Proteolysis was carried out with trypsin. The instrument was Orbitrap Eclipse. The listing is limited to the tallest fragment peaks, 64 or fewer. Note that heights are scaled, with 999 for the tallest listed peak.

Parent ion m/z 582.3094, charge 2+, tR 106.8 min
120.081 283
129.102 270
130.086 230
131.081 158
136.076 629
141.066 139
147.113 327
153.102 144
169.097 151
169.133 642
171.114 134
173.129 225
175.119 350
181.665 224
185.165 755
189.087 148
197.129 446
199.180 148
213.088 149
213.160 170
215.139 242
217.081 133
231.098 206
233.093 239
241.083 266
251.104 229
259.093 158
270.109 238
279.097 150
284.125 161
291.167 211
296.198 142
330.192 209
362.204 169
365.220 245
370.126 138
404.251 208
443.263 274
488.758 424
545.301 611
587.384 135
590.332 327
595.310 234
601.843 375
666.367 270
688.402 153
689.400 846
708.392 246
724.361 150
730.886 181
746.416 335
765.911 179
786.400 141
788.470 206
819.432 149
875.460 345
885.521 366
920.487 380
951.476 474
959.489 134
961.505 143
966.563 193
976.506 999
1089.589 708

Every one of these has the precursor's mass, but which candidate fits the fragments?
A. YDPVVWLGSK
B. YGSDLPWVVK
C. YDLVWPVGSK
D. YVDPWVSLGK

Candidate A: YDPVVWLGSK.

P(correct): 99%
Ion assignments: 129.10 y1-H2O; 130.09 y1-NH3; 136.08 immonium Y; 147.11 y1; 251.10 a2; 279.10 b2; 291.17 y3; 296.20 internal-PVV; 404.25 y4; 443.26 y8²⁺; 590.33 y5; 689.40 y6; 788.47 y7; 885.52 y8
Probably co-isolated: ASEEEILTEIRDSQK (3+), giving 362.20 y3; 746.42 y6; 875.46 y7; 976.51 y8; 1089.59 y9